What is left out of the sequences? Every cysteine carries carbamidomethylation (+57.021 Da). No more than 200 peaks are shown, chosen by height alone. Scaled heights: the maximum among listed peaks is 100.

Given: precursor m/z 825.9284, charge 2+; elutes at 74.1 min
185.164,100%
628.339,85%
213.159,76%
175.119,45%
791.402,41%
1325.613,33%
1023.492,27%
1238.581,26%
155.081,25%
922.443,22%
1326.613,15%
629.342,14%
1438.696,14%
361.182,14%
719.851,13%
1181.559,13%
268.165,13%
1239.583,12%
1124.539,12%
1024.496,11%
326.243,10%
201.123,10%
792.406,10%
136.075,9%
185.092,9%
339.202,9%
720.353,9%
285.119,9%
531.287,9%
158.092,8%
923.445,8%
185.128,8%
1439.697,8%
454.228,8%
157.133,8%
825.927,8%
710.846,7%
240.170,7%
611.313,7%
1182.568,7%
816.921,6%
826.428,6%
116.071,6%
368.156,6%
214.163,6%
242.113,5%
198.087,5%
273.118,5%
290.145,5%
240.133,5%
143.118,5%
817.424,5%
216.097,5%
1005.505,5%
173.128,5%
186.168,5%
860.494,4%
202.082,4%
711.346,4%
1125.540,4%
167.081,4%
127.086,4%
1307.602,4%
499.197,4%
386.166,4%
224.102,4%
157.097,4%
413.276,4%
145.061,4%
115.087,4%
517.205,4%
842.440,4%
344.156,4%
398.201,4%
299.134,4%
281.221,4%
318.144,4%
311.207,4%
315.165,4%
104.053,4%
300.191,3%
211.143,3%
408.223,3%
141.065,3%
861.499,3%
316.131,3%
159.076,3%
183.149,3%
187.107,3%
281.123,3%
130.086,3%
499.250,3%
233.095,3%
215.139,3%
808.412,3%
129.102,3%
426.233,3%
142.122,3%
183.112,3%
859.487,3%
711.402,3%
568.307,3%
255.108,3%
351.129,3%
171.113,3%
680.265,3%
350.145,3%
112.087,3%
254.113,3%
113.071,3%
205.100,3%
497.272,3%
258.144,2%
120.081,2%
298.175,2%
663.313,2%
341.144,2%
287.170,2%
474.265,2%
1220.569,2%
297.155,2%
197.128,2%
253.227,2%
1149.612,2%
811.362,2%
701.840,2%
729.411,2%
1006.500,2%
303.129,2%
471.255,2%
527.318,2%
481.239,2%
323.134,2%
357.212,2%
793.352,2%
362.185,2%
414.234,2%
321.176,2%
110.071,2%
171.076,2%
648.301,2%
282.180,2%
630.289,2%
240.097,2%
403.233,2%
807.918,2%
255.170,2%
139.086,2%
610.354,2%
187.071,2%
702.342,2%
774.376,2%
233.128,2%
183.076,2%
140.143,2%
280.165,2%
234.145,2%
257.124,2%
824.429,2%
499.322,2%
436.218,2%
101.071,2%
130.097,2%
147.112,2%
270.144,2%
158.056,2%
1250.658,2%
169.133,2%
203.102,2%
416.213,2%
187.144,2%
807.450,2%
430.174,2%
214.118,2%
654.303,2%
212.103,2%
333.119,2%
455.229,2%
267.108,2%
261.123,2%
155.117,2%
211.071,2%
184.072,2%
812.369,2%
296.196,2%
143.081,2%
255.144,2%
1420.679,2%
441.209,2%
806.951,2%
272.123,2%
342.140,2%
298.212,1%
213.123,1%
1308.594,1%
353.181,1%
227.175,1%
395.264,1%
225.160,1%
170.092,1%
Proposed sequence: IVLSGGTTMYPGIADR 99%
Modified residues: none
Molecular formula: C72H119N19O23S
Error: -1.5 ppm
Cleavages seen: 14 of 15
Neutral mass: 1649.842 Da
Termini: one end was not made by the enzyme
Stretches of unproven order: I1-V2
Assignments: 175.119 (y1) | 290.145 (y2) | 361.182 (y3) | 474.265 (y4) | 531.287 (y5) | 628.339 (y6) | 791.402 (y7) | 922.443 (y8) | 1023.492 (y9) | 1124.539 (y10) | 1181.559 (y11) | 1238.581 (y12) | 1325.613 (y13) | 663.313 (y13^2) | 1438.696 (y14) | 719.851 (y14^2) | 213.159 (b2) | 326.243 (b3) | 413.276 (b4) | 527.318 (b6) | 729.411 (b8) | 158.092 (y1-NH3) | 273.118 (y2-NH3) | 344.156 (y3-NH3) | 611.313 (y6-NH3) | 774.376 (y7-NH3) | 1220.569 (y12-H2O) | 1307.602 (y13-H2O) | 654.303 (y13-H2O^2) | 1420.679 (y14-H2O) | 710.846 (y14-H2O^2) | 395.264 (b4-H2O) | 610.354 (b7-H2O) | 711.402 (b8-H2O) | 842.440 (b9-H2O) | 1005.505 (b10-H2O) | 185.164 (a2) | 499.322 (a6) | 816.921 (precursor-H2O^2) | 825.927 (precursor^2) | 127.086 (PG-CO internal) | 141.065 (GT-H2O internal) | 143.118 (GI-CO internal) | 145.061 (SG internal) | 155.081 (PG internal) | 157.133 (IA-CO internal) | 159.076 (GT internal) | 171.113 (GI internal) | 173.128 (LS-CO internal) | 183.112 (LS-H2O internal) | 184.072 (SGG-H2O internal) | 185.092 (TT-H2O internal) | 185.128 (IA internal) | 187.071 (AD internal) | 198.087 (GGT-H2O internal) | 201.123 (LS internal) | 202.082 (SGG internal) | 203.102 (TT internal) | 205.100 (TM-CO internal) | 216.097 (GGT internal) | 233.095 (TM internal) | 233.128 (YP-CO internal) | 240.133 (LSG-H2O internal) | 258.144 (LSG internal) | 261.123 (YP internal) | 268.165 (PGI internal) | 282.180 (VLS-H2O internal) | 300.191 (VLS internal) | 303.129 (SGGT internal) | 315.165 (LSGG internal) | 318.144 (YPG internal) | 339.202 (PGIA internal) | 357.212 (VLSG internal) | 454.228 (PGIAD internal) | 104.053 (immonium M) | 112.087 (immonium R-NH3) | 136.075 (immonium Y) | 186.168 (a2 iso1) | 214.163 (b2 iso1) | 362.185 (y3 iso1) | 455.229 (PGIAD internal iso1) | 629.342 (y6 iso1) | 711.346 (y14-H2O^2 iso1) | 720.353 (y14^2 iso1) | 792.406 (y7 iso1) | 817.424 (precursor-H2O^2 iso1) | 826.428 (precursor^2 iso1) | 923.445 (y8 iso1) | 1006.500 (b10-H2O iso1) | 1024.496 (y9 iso1) | 1125.540 (y10 iso1) | 1182.568 (y11 iso1) | 1239.583 (y12 iso1) | 1308.594 (y13-H2O iso1) | 1326.613 (y13 iso1) | 1439.697 (y14 iso1)

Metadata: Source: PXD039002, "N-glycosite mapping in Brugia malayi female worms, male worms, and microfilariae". Biological source: Brugia malayi. Digestion protease: trypsin. The fragmentation method was HCD, and the measurements were made on Q Exactive.